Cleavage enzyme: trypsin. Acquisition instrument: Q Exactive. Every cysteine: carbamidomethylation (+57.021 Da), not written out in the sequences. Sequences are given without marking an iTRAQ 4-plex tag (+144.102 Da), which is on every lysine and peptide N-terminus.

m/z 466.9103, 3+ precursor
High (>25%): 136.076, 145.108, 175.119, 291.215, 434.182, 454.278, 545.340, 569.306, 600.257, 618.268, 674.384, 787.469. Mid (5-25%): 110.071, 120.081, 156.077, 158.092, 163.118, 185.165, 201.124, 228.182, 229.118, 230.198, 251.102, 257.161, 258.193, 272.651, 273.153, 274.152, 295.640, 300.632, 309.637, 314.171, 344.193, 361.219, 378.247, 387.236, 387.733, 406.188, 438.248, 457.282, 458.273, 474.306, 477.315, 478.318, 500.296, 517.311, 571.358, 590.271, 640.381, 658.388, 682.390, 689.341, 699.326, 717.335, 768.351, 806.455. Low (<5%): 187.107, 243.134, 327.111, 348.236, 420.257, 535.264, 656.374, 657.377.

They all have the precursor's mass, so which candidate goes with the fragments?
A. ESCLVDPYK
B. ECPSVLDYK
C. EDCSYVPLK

Option: B; peptide: ECPSVLDYK. The number of matched b and y ions is 3 for A, 8 for B and 2 for C.

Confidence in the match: confident
Fragment assignments: y2+ at 454.28; y1+ at 291.22; b2+ at 434.18; b4-H2O+ at 600.26; y3+ at 569.31; b4+ at 618.27; whole tag at 145.11; imm Y at 136.08; b5-H2O+ at 699.33; b1+ at 274.15; b5+ at 717.34; y4+ at 682.39; a5+ at 689.34; a2+ at 406.19; a4+ at 590.27; int. LD at 229.12; int. LD-CO at 201.12; int. SV at 187.11